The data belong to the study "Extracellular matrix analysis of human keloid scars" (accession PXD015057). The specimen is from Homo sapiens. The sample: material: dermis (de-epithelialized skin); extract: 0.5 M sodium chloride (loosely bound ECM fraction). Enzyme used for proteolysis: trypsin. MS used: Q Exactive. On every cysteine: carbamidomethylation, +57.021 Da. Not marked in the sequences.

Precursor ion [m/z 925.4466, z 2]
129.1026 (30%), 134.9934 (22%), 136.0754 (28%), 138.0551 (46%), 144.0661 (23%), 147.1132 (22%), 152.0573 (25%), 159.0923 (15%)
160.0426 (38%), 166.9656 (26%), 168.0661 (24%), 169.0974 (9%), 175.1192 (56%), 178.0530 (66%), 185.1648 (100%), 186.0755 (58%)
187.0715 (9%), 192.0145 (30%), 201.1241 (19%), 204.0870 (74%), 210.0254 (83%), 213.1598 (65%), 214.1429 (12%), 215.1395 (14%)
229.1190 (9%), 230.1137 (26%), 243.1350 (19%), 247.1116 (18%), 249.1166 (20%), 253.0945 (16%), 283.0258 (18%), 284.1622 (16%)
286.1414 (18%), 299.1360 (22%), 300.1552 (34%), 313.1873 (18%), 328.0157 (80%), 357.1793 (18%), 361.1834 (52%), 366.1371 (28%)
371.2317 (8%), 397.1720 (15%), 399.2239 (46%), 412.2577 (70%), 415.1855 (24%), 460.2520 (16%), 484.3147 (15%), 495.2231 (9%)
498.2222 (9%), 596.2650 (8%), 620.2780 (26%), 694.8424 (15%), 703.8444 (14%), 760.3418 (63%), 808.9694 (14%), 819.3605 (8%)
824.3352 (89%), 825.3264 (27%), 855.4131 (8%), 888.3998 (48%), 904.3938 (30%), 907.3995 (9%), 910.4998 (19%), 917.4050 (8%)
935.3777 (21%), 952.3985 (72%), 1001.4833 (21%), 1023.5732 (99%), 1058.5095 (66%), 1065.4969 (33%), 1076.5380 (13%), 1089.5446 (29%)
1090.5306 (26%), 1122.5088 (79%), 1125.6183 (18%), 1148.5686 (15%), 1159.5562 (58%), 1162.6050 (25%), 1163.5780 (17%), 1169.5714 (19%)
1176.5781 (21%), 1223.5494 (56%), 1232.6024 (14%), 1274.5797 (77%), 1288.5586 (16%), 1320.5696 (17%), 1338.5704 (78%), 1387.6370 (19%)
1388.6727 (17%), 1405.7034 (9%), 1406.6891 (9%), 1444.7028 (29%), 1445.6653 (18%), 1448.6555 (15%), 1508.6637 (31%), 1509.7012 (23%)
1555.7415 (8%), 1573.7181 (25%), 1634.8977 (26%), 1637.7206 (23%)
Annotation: y1 175.12, y3 361.18, y4 460.25, y5 620.28, y7 824.34, y8 952.40, y9 1065.50, y10 1122.51, y11 1223.55, y12 1338.57, y14 1508.66, y15 1637.72, y15 2+ 819.36, b2 213.16, b4 399.22, y7-CH4SO 760.34, y8-CH4SO 888.40, y8-NH3 935.38, y9-CH4SO 1001.48, y10-CH4SO 1058.51, y11-CH4SO 1159.56, y12-CH4SO 1274.58, y12-H2O 1320.57, y15-CH4SO 1573.72, a2 185.16, a4 371.23, internal GLD 286.14, internal IEG 300.16, internal EGLD 415.19
Matches:
1. VIEGLDTGLQGM[Oxidation]CVGER, 0.99
Mods: oxidation on M12; Theoretical neutral mass: 1848.8710 Da; Bonds covered: 13 of 16; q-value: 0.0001; Neutral mass: 1848.879 Da; Order taken from the database: V1-I2, G11-M12, G15-E16